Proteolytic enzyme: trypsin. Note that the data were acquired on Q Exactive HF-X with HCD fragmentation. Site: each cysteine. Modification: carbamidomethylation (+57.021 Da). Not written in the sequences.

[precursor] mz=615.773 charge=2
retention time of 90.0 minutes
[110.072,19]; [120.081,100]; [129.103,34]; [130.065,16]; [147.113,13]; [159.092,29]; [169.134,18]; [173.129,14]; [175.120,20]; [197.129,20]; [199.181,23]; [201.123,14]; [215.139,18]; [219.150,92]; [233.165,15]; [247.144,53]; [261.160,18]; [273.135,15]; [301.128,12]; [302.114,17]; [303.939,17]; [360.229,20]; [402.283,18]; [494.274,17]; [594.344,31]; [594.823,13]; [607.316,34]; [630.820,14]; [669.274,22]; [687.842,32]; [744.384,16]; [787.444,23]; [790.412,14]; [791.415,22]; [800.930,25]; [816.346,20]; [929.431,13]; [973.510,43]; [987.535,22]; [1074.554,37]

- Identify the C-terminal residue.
  It is arginine (R).

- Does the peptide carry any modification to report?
  No, none.

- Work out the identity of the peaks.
  y1	175.120
y5	669.274
y6	816.346
y7	929.431
b2	302.114
imm F	120.081
imm W	159.092

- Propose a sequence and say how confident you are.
  WDLFGNCYR - confident
Probable second peptide in the scan: FVLINWTGEGVNDVRK (3+, m/z 616.33): y1 147.113, b2 247.144, b3 360.229, y3 402.283, y7 787.444, y9 973.510, y10 1074.554